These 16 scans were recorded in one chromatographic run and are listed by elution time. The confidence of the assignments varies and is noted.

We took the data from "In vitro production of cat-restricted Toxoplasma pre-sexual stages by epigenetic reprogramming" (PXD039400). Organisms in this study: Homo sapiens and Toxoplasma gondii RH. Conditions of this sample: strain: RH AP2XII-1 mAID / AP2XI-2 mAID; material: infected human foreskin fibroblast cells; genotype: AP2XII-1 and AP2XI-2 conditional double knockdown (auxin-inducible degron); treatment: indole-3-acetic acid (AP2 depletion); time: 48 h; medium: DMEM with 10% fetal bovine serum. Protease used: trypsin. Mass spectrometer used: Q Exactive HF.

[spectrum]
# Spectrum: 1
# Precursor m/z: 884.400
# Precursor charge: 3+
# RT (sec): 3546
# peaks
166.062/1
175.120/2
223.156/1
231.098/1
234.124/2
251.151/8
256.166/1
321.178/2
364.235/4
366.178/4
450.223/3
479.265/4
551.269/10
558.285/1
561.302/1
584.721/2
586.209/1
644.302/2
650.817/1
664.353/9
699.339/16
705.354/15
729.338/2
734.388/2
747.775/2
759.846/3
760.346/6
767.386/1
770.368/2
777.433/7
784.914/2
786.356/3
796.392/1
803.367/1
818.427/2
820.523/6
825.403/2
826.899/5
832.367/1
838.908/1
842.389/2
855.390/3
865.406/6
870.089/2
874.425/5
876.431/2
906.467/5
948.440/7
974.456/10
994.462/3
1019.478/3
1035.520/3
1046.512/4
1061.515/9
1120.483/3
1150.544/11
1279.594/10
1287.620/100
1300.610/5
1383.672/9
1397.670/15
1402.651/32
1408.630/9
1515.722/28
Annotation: nothing assigned
Top hit: no reliable match

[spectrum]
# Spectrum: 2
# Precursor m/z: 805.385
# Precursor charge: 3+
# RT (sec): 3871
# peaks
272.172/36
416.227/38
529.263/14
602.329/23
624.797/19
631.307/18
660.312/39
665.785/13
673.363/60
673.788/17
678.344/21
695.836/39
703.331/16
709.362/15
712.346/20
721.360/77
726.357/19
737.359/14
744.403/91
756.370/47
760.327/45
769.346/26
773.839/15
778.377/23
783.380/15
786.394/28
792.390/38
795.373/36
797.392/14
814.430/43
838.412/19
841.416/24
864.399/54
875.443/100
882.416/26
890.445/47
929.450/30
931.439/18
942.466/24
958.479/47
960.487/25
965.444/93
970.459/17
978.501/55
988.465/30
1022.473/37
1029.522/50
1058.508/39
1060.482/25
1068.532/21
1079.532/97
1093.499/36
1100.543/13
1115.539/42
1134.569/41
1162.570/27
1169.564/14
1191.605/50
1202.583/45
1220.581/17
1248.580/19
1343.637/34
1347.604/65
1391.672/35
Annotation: y6 (602.33), y7 +A (673.36), y8 +A (744.40), y9 +M (875.44), y10 +M[+15.9949] (1022.47), y11 +A (1093.50), y17^2+ (864.40), b9 (988.47), b11 +PY (1248.58), b11^2+ (624.80), b12^2+ +A (660.31), b13^2+ +A (695.84), b14^2+ +M[+15.9949] (769.35), y10-CH4SO (958.48), y11-CH4SO (1029.52), b7-NH3 (797.39), b9-H2O (970.46), precursor-CH4SO^3+ (783.38)
Top hit: VKADRDESSPYAAM[+15.9949]MAAADVAAR selected as M+2 (90%)
Modifications: oxidation on M14 | Molecular formula: C99H162N30O36S2 | Protein's organism: Toxoplasma gondii | Residues whose order the peaks leave open: V1-D6, E7-S9, P10-Y11, A18-R23

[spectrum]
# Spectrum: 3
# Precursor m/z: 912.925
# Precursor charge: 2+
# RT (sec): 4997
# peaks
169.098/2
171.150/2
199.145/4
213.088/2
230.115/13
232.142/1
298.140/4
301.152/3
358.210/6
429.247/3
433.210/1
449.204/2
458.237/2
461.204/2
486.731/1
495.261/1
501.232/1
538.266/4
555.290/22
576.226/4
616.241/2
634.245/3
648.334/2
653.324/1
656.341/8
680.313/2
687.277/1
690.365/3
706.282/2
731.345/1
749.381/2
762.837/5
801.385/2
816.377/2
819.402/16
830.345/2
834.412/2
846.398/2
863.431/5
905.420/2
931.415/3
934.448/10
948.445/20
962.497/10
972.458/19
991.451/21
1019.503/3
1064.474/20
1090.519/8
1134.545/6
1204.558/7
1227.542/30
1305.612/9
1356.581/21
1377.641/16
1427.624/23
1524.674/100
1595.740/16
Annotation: y2 +PN (230.12), y3 +A (301.15), b6 (648.33), b7 +T (749.38), b8 +N (863.43), b9 +V (962.50), b10 +G (1019.50), b11 +D (1134.55), b14 +EGG (1377.64), b15 +F (1524.67), b15^2+ (762.84), b16 +A (1595.74), y2-NH3 (213.09), b8-NH3 (846.40), b14-H2O^2+ (680.31), int(YGLD) (449.20)
Top hit: KYGLDATNVGDEGGFAPN (99%)
Modifications: none | Molecular formula: C79H117N21O29 | Residues whose order the peaks leave open: K1-A6, E12-G14, P17-N18

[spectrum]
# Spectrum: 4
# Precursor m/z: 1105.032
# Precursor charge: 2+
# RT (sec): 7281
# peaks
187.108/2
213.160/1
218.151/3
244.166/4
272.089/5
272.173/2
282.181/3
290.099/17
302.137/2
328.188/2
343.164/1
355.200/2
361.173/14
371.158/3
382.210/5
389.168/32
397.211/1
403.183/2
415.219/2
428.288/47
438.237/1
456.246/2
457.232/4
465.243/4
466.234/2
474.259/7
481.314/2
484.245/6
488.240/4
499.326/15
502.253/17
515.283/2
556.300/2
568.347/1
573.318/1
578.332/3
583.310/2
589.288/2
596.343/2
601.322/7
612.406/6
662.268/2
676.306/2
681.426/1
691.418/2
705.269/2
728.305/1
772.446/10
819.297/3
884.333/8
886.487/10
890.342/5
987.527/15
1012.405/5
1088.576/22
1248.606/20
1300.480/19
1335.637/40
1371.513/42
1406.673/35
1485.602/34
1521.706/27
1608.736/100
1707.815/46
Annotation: y2 +AK (218.15), y4 +PL (428.29), y5 +A (499.33), y6 +L (612.41), y7 +C[+57.0215] (772.45), y8 +N (886.49), y9 +T (987.53), y10 +T (1088.58), y11 +C[+57.0215] (1248.61), y12 +S (1335.64), y13 +A (1406.67), y14 +N[+0.9840] (1521.71), y15 +S (1608.74), y16 +V (1707.82), b3 +SSD (290.10), b4 +V (389.17), b5 +I (502.25), b6 +V (601.32), b3-H2O (272.09), b4-H2O (371.16), b5-H2O (484.25), b6-H2O (583.31), a4 (361.17), a5 (474.26), int(VS) (187.11), int(VI) (213.16), int(LAP) (282.18), int(SDV) (302.14), int(DVI) (328.19), int(SDVI) (415.22)
Top hit: SSDVIVSN[+0.9840]ASC[+57.0215]TTNC[+57.0215]LAPLAK (99%)
Modifications: deamidation on N8, carbamidomethylation on C11 and carbamidomethylation on C15 | Molecular formula: C90H153N25O35S2 | Residues whose order the peaks leave open: S1-D3, P18-L19, A20-K21

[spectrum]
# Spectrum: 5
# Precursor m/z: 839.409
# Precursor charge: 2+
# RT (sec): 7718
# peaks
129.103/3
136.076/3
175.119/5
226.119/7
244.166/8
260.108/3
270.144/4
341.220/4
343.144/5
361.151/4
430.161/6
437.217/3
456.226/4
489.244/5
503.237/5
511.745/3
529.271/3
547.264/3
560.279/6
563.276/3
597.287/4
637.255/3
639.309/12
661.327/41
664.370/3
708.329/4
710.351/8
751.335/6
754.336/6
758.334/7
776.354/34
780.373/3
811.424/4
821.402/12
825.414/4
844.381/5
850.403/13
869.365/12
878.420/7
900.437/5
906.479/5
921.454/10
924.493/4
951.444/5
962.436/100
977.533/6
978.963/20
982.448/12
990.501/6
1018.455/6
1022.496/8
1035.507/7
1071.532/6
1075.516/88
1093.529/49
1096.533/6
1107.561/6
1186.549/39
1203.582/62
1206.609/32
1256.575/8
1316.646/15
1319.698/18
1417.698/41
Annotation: y1 +R (175.12), y4 +GQE (489.24), y5 +A (560.28), y6 +T (661.33), y7 +D (776.35), y8 +W (962.44), y9 +L (1075.52), y10 +Q (1203.58), y11 +L (1316.65), y12 +T (1417.70), b2 +VC[+57.0215] (260.11), b3 +T (361.15), y7-H2O (758.33), y10-NH3 (1186.55), y13-H2O^2+ (780.37), b3-H2O (343.14), b4-H2O (456.23)
Top hit: VC[+57.0215]TLQLWDTAGQER selected as M+1 (99%)
Modifications: carbamidomethylation on C2 | Molecular formula: C71H113N21O24S | Protein's organism: Toxoplasma gondii | Residues whose order the peaks leave open: V1-C2, G11-E13

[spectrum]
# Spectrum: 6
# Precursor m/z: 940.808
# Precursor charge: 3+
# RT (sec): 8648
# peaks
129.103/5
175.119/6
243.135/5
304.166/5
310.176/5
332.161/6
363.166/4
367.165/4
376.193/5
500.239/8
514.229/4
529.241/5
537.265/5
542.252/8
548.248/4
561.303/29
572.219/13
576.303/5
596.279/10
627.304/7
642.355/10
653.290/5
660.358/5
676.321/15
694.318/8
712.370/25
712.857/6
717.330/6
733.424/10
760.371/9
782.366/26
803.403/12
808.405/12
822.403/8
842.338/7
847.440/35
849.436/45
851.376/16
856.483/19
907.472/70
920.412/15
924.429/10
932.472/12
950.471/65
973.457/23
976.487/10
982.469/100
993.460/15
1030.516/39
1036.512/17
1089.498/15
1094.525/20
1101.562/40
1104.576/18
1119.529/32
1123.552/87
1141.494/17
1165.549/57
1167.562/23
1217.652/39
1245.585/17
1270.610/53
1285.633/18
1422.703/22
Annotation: y1 +R (175.12), y2 +E (304.17), y5 +GLS (561.30), y6 +D (676.32), y9 +M[+15.9949]GL (993.46), y10 +T (1094.53), y11 +A (1165.55), y13 +EK (1422.70), y18^2+ (982.47), b6 (642.36), b8 +TL (856.48), y11-CH4SO (1101.56), y14-H2O^2+ (760.37), y18-CH4SO^2+ (950.47), y18-H2O^2+ (973.46), y19-NH3^2+ (1030.52), int(PLTDD) (542.25)
Top hit: VDKGLETLPLTDDEKATM[+15.9949]GLDGLSER selected as M+1 (90%)
Modifications: oxidation on M18 | Molecular formula: C118H199N31O46S | Protein's organism: Toxoplasma gondii | Residues whose order the peaks leave open: V1-E6, T7-L8, P9-D13, E14-K15, M18-L20, G22-S24

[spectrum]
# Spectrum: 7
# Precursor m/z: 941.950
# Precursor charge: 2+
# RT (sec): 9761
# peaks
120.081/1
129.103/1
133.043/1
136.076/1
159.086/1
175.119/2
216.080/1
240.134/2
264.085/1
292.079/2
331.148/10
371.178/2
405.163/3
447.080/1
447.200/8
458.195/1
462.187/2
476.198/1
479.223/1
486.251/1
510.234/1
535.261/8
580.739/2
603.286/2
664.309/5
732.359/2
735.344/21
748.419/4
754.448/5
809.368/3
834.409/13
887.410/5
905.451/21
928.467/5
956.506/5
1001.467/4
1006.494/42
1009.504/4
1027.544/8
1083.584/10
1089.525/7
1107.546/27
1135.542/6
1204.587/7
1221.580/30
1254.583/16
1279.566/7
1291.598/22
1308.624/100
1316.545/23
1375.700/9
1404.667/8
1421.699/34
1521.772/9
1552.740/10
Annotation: y1 +R (175.12), y4 +AW[+31.9898]A (535.26), y5 +E (664.31), y6 +A (735.34), y7 +V (834.41), y8 +A (905.45), y9 +T (1006.49), y10 +T (1107.55), y11 +N (1221.58), y12 +S (1308.62), y13 +L (1421.70), y14 +M (1552.74), b3 +AVC[+57.0215] (331.15), b4 +M (462.19), y3-NH3 (447.20), y10-H2O (1089.53), y12-NH3 (1291.60), y13-NH3 (1404.67), int(C[+57.0215]M-CO) (264.09), int(C[+57.0215]M) (292.08), int(C[+57.0215]ML) (405.16), imm C(cam) (133.04)
Top hit: AVC[+57.0215]MLSNTTAVAEAW[+31.9898]AR (85%)
Modifications: carbamidomethylation on C3 and dioxidation on W15 | Molecular formula: C78H127N23O27S2 | Protein's organism: Homo sapiens | Residues whose order the peaks leave open: A1-C3, A14-A16

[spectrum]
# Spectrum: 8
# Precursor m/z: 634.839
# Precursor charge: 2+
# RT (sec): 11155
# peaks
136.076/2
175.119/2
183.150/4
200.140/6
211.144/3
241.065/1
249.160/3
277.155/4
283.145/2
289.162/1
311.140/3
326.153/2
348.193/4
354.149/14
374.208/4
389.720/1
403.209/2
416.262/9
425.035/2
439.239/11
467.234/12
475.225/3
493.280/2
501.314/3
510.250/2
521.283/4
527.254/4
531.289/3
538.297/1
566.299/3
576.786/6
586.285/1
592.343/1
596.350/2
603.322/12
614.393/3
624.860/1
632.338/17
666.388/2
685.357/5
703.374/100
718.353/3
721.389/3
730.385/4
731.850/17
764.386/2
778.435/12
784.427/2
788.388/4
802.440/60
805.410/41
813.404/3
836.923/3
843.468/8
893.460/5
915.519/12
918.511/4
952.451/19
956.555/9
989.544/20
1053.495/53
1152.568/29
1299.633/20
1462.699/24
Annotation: y1 +R (175.12), y4 +VAA (416.26), y5 +D (531.29), y6 +T (632.34), y7 +A (703.37), y8 +V (802.44), y9 +L (915.52), b2 +C[+39.9949]P (241.07), b3 +I (354.15), b4 +L (467.23), b5 +V (566.30), y7-H2O (685.36), y8-H2O (784.43), a3 (326.15), a4 (439.24)
Top hit: C[+39.9949]PILVATDVAAR (75%)

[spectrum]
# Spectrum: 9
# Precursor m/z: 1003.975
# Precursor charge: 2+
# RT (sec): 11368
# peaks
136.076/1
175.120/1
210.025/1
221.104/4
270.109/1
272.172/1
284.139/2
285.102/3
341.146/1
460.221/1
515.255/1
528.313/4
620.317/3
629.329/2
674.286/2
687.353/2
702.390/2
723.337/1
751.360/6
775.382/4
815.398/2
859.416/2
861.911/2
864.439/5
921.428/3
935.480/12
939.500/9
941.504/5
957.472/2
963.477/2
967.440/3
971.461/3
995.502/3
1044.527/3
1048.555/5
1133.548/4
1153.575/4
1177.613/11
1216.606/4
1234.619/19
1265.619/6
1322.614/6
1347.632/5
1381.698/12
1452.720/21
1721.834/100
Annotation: y1 +R (175.12), y2 +P (272.17), y5 +YNA (620.32), y6 +M (751.36), y7 +L (864.44), y8 +A (935.48), y9 +L (1048.56), y10 +E (1177.61), y11 +G (1234.62), y12 +F (1381.70), y13 +A (1452.72), y16 +PGD (1721.83), b2 +M[+15.9949]H (285.10), y11-H2O (1216.61), y14-H2O^2+ (775.38), y17-NH3^2+ (921.43), b2-CH4SO (221.10), b13-CH4SO (1322.61), int(PGD) (270.11), int(PGDA) (341.15), imm Y (136.08)
Top hit: M[+15.9949]HPGDAFGELALMYNAPR selected as M+1 (98%)
Modifications: oxidation on M1 | Molecular formula: C88H132N24O26S2 | Protein's organism: Toxoplasma gondii | Residues whose order the peaks leave open: M1-H2, P3-D5, Y14-A16

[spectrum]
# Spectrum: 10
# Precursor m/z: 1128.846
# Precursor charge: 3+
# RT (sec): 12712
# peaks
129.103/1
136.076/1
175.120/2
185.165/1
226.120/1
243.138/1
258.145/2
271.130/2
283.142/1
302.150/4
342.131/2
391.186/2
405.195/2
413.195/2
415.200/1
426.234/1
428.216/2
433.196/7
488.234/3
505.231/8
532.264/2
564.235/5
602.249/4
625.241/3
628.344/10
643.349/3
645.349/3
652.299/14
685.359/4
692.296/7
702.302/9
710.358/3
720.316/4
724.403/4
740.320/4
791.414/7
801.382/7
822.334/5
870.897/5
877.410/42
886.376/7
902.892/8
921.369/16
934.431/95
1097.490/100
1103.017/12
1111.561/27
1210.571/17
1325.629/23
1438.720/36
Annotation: y3 +DEK (391.19), y4 +N (505.23), y5 +F (652.30), y7 +PQ (877.41), y8 +G (934.43), y9 +Y (1097.49), y10 +I (1210.57), b6 (645.35), y1-H2O (129.10), y2-H2O (258.15), a2 (185.17), int(PQ) (226.12), int(GPQ) (283.14), int(PGF) (302.15), int(PGFM) (433.20), imm Y (136.08)
Top hit: VIPGFMM[+15.9949]QGGDFTNGDGTGGESIYGPQFNDEK selected as M+3 (60%) / VIPGFMM[+15.9949]QGGDFTN[+0.9840]GDGTGGESIYGPQFNDEK selected as M+2 (25%) / VIPGFM[+15.9949]MQGGDFTNGDGTGGESIYGPQFNDEK selected as M+3 (5%)

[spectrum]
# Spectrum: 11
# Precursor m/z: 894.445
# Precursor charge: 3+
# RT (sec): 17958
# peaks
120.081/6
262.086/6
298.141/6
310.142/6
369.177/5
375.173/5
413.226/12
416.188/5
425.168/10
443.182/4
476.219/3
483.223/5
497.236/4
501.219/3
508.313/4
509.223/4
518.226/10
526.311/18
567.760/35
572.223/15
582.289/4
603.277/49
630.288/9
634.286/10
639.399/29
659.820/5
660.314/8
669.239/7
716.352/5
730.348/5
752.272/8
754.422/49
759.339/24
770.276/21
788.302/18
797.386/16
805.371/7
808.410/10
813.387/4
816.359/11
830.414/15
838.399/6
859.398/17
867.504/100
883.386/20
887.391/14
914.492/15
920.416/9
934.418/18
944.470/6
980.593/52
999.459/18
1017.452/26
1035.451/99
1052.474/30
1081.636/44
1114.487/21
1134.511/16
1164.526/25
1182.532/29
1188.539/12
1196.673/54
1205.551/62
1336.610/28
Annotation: y11 (1052.47), b2 +NM[+15.9949] (262.09), b3 +I (375.17), b4 +T (476.22), b6 +GT (634.29), b9 +SQA (920.42), b10 +D (1035.45), b11 +V (1134.51), b12 +A (1205.55), int(PAE) (298.14), int(PAEA) (369.18), int(PAEAGG) (483.22), imm F (120.08)
Top hit: NM[+15.9949]ITGTSQADVALLVVPAEAGGFEGAF (90%)
Modifications: oxidation on M2 | Molecular formula: C118H185N29O40S | Protein's organism: Toxoplasma gondii | Residues whose order the peaks leave open: N1-M2, G5-T6, S7-A9, L13-V16, P17-F27

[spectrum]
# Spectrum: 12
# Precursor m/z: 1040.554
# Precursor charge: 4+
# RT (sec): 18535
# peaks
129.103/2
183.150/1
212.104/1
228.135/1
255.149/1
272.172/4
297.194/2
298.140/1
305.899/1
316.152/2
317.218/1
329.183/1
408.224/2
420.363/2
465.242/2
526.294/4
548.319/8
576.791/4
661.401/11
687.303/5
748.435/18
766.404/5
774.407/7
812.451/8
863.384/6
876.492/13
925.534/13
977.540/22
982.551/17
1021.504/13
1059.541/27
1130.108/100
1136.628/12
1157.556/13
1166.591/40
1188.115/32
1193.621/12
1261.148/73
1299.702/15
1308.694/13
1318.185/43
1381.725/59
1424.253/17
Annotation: y2 +PR (272.17), y4 +YI (548.32), y5 +I (661.40), y6 +S (748.44), y7 +Q (876.49), y8 +T (977.54), y20^2+ (1130.11), y22^2+ +FD (1261.15), y25^2+ +GAI (1381.73), y29^3+ (1059.54), b8 (812.45), b9 +L (925.53), b10 +G (982.55), b12 +PG (1136.63), b34^3+ (1166.59), y23-H2O^2+ (1308.69), int(GPG) (212.10), int(SVE-H2O) (298.14), int(SVE) (316.15), int(QSI) (329.18)
Top hit: TGKPLSVELGPGIM[+15.9949]GAIFDGIQRPLSDISSQTQSIYIPR selected as M+1 (85%)
Modifications: oxidation on M14 | Molecular formula: C184H301N49O58S | Protein's organism: Homo sapiens | Residues whose order the peaks leave open: T1-E8, P11-G12, I13-M14, G15-I17, F18-D19, G20-Q31, Y36-I37, P38-R39

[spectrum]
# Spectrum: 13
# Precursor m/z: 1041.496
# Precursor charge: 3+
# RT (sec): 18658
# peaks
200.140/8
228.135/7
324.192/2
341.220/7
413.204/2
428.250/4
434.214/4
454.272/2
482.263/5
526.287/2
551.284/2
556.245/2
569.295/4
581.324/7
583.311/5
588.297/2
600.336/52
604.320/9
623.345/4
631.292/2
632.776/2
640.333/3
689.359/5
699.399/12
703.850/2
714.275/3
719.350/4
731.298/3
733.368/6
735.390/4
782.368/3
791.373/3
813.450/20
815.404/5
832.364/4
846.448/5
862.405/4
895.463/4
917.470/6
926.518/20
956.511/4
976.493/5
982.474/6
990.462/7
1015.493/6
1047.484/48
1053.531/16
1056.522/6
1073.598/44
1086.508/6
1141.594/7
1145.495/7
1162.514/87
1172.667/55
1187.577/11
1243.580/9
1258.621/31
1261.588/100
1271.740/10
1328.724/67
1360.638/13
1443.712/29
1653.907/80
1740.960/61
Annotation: y3 +MQR (434.21), y5 +GI (604.32), y6 +E (733.37), y7 +E (862.41), y8 +Q (990.46), y9 +G (1047.48), y10 +N[+0.9840] (1162.51), y11 +V (1261.59), y11^2+ (631.29), y12 +V (1360.64), b7 (731.30), y10-NH3 (1145.50), y21-H2O^2+ (1187.58), b7-NH3 (714.28)
Top hit: GNEMAEVLTEFPELTTVVN[+0.9840]GQEEGIMQR (90%)
Modifications: deamidation on N19 | Molecular formula: C132H212N34O49S2 | Protein's organism: Toxoplasma gondii | Residues whose order the peaks leave open: G1-V7, L8-T16, G24-I25, M26-R28

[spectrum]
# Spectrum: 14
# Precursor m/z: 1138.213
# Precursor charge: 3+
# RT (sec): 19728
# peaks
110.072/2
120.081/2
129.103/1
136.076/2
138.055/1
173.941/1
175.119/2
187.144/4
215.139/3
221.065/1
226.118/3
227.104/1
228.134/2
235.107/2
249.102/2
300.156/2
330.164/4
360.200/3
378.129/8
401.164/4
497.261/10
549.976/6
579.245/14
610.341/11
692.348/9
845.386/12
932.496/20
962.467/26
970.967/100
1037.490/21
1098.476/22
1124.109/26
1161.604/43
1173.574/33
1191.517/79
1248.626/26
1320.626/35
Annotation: y1 +R (175.12), y3 +QG (360.20), y4 +H (497.26), y5 +I (610.34), y9 (1161.60), y10 +S (1248.63), y17^2+ (970.97), b2 +TL (215.14), b3 +D (330.16), y17-NH3^2+ (962.47), a2 (187.14), int(EP) (227.10), int(SF) (235.11), int(GEI) (300.16), int(DFD) (378.13), int(DVGE) (401.16), imm H (110.07), imm F (120.08), imm Y (136.08)
Top hit: TLDFDVGEIFFGEPGTN[+0.9840]GQHSFYQLIHQGR selected as M+2 (80%) / TLDFDVGEIFFGEPGTNGQ[+0.9840]HSFYQLIHQGR selected as M+2 (5%)

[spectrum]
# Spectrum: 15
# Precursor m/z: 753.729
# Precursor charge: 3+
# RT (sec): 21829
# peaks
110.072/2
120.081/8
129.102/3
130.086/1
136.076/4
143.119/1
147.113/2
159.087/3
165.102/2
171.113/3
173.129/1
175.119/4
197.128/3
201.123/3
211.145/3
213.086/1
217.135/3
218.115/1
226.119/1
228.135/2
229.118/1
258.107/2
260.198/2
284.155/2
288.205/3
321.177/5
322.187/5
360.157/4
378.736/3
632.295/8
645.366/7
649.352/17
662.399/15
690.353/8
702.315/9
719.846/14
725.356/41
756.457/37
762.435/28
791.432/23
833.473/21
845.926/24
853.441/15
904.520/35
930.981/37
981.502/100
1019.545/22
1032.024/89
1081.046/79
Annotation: y1 +R (175.12), y2 +F (322.19), y5 +NII (662.40), y7 +LE (904.52), y8 +D (1019.55), y13^2+ (845.93), y15^2+ +GI (930.98), y16^2+ +T (981.50), y17^2+ +T (1032.02), b2 +VP (197.13), y5-NH3 (645.37), int(GI-CO) (143.12), int(GI) (171.11), int(DL-CO) (201.12), int(NI) (228.14), int(DL) (229.12), int(PFD) (360.16), imm F (120.08), imm Y (136.08)
Top hit: VPTTGIIEYPFDLENIIFR plus a sodium ion in place of a proton (+21.982 Da), site not determined (90%)

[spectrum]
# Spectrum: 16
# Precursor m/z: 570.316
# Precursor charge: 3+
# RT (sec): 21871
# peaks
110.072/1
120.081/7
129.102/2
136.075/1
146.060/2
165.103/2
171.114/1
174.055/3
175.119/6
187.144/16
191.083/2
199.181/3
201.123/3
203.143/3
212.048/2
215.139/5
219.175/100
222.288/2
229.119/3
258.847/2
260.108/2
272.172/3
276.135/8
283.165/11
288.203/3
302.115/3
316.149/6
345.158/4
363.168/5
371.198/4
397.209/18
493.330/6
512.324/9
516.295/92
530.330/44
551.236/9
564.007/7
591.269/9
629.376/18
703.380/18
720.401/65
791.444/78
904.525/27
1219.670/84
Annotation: y1 +R (175.12), y2 +L (288.20), y4 +EL (530.33), y5 +W[+3.9949] (720.40), y6 +A (791.44), y7 +I (904.53), y10 +SLD (1219.67), b2 +TI (215.14), y4-H2O (512.32), y5-NH3 (703.38), a2 (187.14), int(SL) (201.12), int(LD) (229.12), int(FQ) (276.14), int(SLD) (316.15), int(FQS-H2O) (345.16), int(FQS) (363.17), imm F (120.08)
Top hit: TIFQSLDIAW[+3.9949]ELLR (90%)
Modifications: oxidation to kynurenine on W10 | Molecular formula: C79H125N19O23 | Protein's organism: Toxoplasma gondii | Residues whose order the peaks leave open: T1-I2, F3-Q4, S5-D7, E11-L12